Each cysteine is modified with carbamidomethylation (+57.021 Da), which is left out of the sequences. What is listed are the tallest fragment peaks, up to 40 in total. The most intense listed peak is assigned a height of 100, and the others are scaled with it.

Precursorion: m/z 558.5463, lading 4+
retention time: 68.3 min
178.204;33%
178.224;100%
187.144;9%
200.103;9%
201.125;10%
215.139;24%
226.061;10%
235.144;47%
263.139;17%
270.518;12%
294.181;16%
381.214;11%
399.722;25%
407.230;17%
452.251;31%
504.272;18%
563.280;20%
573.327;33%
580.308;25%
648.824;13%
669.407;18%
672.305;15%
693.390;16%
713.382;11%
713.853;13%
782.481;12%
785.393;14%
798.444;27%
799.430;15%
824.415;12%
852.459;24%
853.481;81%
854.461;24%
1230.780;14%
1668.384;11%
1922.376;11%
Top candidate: LEHEYIHNFK[+114.0429]LLQASFK (confidence 0.90)
Chemical formula: C104H155N27O28 | Calculated monoisotopic mass: 2230.1535 Da | Error: +1.2 ppm | Matched intensity: 22%
Ions assigned:
178.204;33% = none
178.224;100% = none
187.144;9% = none
200.103;9% = none
201.125;10% = none
215.139;24% = a2
226.061;10% = none
235.144;47% = none
263.139;17% = none
270.518;12% = none
294.181;16% = y2
381.214;11% = y3
399.722;25% = none
407.230;17% = none
452.251;31% = y4
504.272;18% = none
563.280;20% = y5-17
573.327;33% = none
580.308;25% = y5
648.824;13% = none
669.407;18% = none
672.305;15% = b5
693.390;16% = y6
713.382;11% = none
713.853;13% = none
782.481;12% = none
785.393;14% = b6
798.444;27% = none
799.430;15% = none
824.415;12% = none
852.459;24% = none
853.481;81% = none
854.461;24% = none
1230.780;14% = none
1668.384;11% = none
1922.376;11% = none

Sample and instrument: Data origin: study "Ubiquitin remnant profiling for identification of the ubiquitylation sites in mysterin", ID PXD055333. This sample is of Homo sapiens origin. Experimental condition: strain: HEK293T; material: cells; genotype: mysterin RING finger and ATPase mutant (H4014N/K2426A/K2775A) overexpression; extract: K-ε-GG ubiquitin remnant peptide enrichment. Proteins were digested with trypsin. Fragmentation was carried out by HCD, with Orbitrap Fusion Lumos as the instrument.